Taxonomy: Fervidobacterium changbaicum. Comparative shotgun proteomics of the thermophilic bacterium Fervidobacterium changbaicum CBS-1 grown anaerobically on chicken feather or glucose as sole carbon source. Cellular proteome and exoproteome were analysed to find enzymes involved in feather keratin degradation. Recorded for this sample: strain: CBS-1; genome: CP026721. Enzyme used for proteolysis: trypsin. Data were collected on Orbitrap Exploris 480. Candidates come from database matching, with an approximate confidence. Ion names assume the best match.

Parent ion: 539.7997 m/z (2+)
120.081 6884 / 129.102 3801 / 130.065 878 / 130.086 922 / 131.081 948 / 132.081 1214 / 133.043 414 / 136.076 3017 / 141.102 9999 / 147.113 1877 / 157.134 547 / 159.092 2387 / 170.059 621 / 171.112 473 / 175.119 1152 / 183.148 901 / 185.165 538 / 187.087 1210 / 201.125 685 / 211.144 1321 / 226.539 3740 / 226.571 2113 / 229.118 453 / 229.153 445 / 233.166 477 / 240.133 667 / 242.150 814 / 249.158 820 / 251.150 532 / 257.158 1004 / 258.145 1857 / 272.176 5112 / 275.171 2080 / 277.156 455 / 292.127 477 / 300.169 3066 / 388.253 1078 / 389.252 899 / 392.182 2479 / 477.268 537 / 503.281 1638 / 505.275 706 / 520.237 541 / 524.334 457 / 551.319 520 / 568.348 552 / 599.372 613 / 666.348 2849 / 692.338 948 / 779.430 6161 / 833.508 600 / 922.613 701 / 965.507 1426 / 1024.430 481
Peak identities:
129.102 → y1-H2O
130.086 → y1-NH3
136.076 → imm(Y)
147.113 → y1
159.092 → imm(W)
258.145 → y2-NH3
272.176 → a2
275.171 → y2
300.169 → b2
388.253 → y3
392.182 → internal IYD
503.281 → y4
520.237 → internal YDIQ
666.348 → y5
779.430 → y6
965.507 → y7
Candidate: IWIYDIQK
Probability: 0.99
Competing matches: nothing close
Precursor error: -1.0 ppm
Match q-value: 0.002
Observed mass: 1077.585 Da
Stretches of unproven order: none